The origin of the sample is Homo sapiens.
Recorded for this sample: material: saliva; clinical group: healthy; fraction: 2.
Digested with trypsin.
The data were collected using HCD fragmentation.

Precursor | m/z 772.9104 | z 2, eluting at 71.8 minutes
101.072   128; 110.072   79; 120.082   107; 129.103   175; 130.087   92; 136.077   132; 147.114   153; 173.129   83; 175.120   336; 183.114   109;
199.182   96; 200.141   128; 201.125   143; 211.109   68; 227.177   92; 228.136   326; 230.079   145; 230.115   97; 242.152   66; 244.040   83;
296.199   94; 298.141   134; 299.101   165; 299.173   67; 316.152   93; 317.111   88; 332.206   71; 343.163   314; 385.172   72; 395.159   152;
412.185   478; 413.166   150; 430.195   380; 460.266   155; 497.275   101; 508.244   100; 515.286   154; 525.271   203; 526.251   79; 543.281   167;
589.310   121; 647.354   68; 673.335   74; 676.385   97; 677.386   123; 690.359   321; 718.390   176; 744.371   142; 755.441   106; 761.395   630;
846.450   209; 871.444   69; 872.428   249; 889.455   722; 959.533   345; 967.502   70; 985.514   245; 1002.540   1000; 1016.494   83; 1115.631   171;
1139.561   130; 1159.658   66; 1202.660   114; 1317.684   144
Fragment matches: Q immonium at 101.072, int(SI-CO) at 173.129, y1+ at 175.120, int(SI-H2O) at 183.114, int(IL-CO) at 199.182, a2+ at 200.141, int(SI) at 201.125, b2-NH3+ at 211.109, int(IL) at 227.177, b2+ at 228.136, int(ND) at 230.079, int(LQ) at 242.152, int(DSI-H2O) at 298.141, int(NDS-H2O) at 299.101, int(DSI) at 316.152, int(NDS) at 317.111, y2+ at 332.206, b3+ at 343.163, b4-H2O+ at 412.185, b4-NH3+ at 413.166, b4+ at 430.195, y3+ at 460.266, a5+ at 515.286, b5-H2O+ at 525.271, b5-NH3+ at 526.251, b5+ at 543.281, y4+ at 589.310, y5-NH3+ at 673.335, y5+ at 690.359, y6-NH3+ at 744.371, y6+ at 761.395, y7-H2O+ at 871.444, y7-NH3+ at 872.428, y7+ at 889.455, y8-NH3+ at 985.514, y8+ at 1002.540, y9+ at 1115.631, y10+ at 1202.660, y11+ at 1317.684
Candidate: LNDSILQATEQR(cit)R (prob. 98%)
PTMs: citrullination on R12 | Elemental formula: C63H109N21O24 | Calculated mass: 1543.7954 Da | Share of listed intensity explained: 74% | Bond coverage: 11 of 12 | Organism: Homo sapiens | Precursor neutral mass: 1543.806 Da | Order not fixed by the main ion series: L1-N2